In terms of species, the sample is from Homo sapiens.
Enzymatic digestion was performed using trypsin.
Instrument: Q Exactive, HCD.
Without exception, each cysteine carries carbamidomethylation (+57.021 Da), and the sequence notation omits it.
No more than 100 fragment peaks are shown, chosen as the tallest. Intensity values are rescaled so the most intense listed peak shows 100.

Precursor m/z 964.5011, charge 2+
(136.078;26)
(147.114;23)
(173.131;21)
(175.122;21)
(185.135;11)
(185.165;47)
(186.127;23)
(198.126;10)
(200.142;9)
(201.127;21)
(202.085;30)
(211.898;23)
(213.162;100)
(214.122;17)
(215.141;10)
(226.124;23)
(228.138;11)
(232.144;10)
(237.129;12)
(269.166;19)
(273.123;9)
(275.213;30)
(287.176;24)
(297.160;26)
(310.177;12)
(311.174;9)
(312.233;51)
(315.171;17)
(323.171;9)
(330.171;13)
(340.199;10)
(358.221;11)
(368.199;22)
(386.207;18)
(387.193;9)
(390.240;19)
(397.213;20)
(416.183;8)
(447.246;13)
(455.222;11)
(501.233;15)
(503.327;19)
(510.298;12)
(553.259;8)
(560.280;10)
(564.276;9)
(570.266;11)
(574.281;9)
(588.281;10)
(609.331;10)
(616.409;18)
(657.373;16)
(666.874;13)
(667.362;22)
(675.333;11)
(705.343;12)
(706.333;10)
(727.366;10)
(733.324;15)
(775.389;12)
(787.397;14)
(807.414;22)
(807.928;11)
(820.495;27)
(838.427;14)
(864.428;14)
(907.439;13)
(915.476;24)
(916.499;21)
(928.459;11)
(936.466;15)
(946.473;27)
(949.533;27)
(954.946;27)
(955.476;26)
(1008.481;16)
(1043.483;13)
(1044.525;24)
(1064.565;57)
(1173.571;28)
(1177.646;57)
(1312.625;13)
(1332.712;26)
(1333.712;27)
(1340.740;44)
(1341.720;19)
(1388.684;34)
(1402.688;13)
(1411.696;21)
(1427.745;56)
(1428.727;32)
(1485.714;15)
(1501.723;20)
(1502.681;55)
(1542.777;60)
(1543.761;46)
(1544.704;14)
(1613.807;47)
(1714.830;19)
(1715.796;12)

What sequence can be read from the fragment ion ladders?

Precursor record: m/z 964.5011 | charge 2+ | neutral mass 1926.988 Da.

In the y series, reading runs from the C-terminus and begins at water plus a proton (19.018):
y1 147.114: +128.096 = K
y2 275.213: +128.099 = K
y3 390.240: +115.027 = D
y4 503.327: +113.087 = L/I
y5 616.409: +113.082 = L/I
y7 820.495: +204.086 = a gap that fits F + G (order open)
y8 949.533: +129.038 = E
y9 1064.565: +115.032 = D
y10 1177.646: +113.081 = L/I
y12 1427.745: +250.099 = a gap that fits S + Y (order open)
y13 1542.777: +115.032 = D
y14 1613.807: +71.030 = A
Gap from the last y ion to MH+: 314.19 = a gap that fits K + W (order open)

b ions read from the N-terminal end; the starting point is a proton (1.007):
b? 202.085: +201.078 = a gap that fits N + S (order open)
b? 315.171: +113.086 = L/I
b? 386.207: +71.036 = A
b? 501.233: +115.026 = D
b? 864.428: +363.195 = a stretch of undetermined residues

From these steps alone: [201.078]LAD[250.099]LDE[204.086]LLDKK. I and L are not distinguished.

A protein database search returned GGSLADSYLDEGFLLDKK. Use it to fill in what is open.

- GGS: calculated 201.075, observed 201.078
- SY: calculated 250.095, observed 250.099
- GF: calculated 204.090, observed 204.086
Total: 1926.957 Da calculated, 1926.988 Da from the precursor.

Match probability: 99%
What each peak is:
147.114  y1
275.213  y2
390.240  y3
503.327  y4
616.409  y5
820.495  y7
949.533  y8
1064.565  y9
1177.646  y10
1340.740  y11
1427.745  y12
1542.777  y13
1613.807  y14
807.414  y14++
202.085  b3
315.171  b4
386.207  b5
501.233  b6
864.428  b9
297.160  b4-H2O
368.199  b5-H2O
570.266  b7-H2O
733.324  b8-H2O
287.176  a4
955.476  prec-H2O++
387.193  internal SLAD
136.078  imm(Y)